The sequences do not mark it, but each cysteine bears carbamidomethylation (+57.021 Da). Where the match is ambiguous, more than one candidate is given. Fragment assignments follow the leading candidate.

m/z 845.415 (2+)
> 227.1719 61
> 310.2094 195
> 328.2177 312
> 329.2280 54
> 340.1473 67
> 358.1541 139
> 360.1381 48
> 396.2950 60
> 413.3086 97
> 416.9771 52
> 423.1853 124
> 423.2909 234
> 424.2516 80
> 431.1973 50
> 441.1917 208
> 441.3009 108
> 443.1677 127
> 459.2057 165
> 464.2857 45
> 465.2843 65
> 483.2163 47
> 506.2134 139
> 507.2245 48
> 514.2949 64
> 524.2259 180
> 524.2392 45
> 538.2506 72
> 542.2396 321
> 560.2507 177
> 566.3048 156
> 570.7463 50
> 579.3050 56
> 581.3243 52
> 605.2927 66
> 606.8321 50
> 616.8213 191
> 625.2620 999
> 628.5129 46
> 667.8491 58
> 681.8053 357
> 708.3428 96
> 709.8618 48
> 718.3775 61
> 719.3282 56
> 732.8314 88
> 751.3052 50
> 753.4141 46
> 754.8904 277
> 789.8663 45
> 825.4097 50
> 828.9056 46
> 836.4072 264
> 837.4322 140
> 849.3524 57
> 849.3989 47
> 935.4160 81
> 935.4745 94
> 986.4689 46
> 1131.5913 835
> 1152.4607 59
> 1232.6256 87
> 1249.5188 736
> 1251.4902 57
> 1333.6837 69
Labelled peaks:
| m/z | ion |
|---|---|
| 514.2949 | y4 |
| 935.4160 | y8 |
| 1152.4607 | y10 +GC |
| 1249.5188 | y11 +P |
| 625.2620 | y11(2+) |
| 681.8053 | y12(2+) +L |
| 227.1719 | b2 +LL |
| 328.2177 | b3 +T |
| 441.3009 | b4 +L |
| 459.2057 | y8-H2O(2+) |
| 310.2094 | b3-H2O |
| 423.2909 | b4-H2O |
| 413.3086 | a4 |
| 836.4072 | parent-H2O(2+) |
Matches:
1) LLTLPGCSSSCPLER, fairly confident
Mods: only the fixed ones | Molecular formula: C70H120N20O24S2 | Theoretical neutral mass: 1688.8226 Da | Bonds covered: 6 of 14 | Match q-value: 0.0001 | Observed mass: 1688.815 Da | Order not fixed by the main ion series: G6-C7, S8-C11, P12-R15

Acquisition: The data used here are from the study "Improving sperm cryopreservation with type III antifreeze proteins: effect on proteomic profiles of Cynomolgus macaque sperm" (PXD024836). Washed sperm were sonicated in lysis buffer, and protein was quantified by BCA and digested with trypsin. Peptides were separated on a 25 cm C18 column with a nanoElute UHPLC and analysed label-free on a timsTOF Pro in PASEF mode. Conditions of this sample: organism: Macaca fascicularis; material: sperm. The digesting enzyme was trypsin. The spectra were recorded on timsTOF Pro.